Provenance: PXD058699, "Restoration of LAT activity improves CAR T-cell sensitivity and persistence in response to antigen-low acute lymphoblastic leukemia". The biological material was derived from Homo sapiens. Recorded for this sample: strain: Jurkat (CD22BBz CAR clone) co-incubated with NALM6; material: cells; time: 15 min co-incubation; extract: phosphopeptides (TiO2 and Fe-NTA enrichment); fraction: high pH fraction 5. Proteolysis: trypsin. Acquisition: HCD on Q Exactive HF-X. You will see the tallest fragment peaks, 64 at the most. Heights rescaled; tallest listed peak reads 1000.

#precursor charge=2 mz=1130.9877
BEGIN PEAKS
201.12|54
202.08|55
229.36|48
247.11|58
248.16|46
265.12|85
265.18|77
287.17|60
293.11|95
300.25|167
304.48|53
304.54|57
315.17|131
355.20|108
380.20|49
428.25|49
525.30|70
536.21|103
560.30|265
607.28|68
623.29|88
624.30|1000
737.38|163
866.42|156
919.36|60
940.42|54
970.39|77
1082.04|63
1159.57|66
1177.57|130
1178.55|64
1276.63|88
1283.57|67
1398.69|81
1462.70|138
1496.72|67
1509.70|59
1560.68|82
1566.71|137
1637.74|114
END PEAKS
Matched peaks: 265.18 is y2 +NK[Label:2H(4)], 380.20 is y3 +D, 624.30 is y5 +PM[Oxidation], 737.38 is y6 +L, 866.42 is y7 +E, 1560.68 is y13, 293.11 is b2 +EY, 248.16 is y2-NH3, 560.30 is y5-CH4SO, 1177.57 is y10-H3PO4, 1462.70 is y13-H3PO4, 536.21 is b5-H2O, 265.12 is a2
Assignment: EYFGGFGEVES[Phospho]IELPM[Oxidation]DNK[Label:2H(4)] (0.99)
Elemental formula: C97H138[2H]4N21O37PS
Explained intensity: 54%
Bonds covered: 7 of 18
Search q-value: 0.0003
Protein match: Heterogeneous nuclear ribonucleoprotein D0 (HNRNPD, Q14103)
Residues: 200-218
Protein's organism: Homo sapiens
Measured neutral mass: 2259.961 Da
Residues the ladder does not order: E1-Y2, F3-F6, G7-I12, P15-M16, N18-K19